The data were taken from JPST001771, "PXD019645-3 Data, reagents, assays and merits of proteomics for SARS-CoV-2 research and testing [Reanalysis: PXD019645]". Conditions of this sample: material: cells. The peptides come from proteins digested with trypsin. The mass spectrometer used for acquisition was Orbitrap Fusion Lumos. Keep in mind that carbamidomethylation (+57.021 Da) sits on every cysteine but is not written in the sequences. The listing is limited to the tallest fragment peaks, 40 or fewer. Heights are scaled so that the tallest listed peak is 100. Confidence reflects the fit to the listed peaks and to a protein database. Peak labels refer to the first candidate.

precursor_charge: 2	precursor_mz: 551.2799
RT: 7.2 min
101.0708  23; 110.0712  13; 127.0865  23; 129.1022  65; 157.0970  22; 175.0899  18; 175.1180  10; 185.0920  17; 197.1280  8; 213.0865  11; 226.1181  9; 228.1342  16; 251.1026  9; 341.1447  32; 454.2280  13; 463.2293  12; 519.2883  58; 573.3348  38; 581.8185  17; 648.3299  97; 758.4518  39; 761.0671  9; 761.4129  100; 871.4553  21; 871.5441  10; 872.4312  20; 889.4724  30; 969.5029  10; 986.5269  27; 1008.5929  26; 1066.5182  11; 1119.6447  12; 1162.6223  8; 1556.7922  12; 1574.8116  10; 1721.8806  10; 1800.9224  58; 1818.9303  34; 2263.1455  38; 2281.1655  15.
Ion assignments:
101.07 → imm(Q)
175.12 → y1
185.09 → a2
213.09 → b2
226.12 → int(PQ)
341.14 → b3
454.23 → b4
519.29 → y5
648.33 → y6
761.41 → y7
871.46 → y8-18
889.47 → y8
969.50 → y9-17
986.53 → y9
Possible sequences:
1. DPQLEGSLSR (99%)
Calculated mass: 1100.5462 Da | Share of listed intensity explained: 45% | Cleavages seen: 6 of 9 | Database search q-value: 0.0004 | Measured neutral mass: 1100.545 Da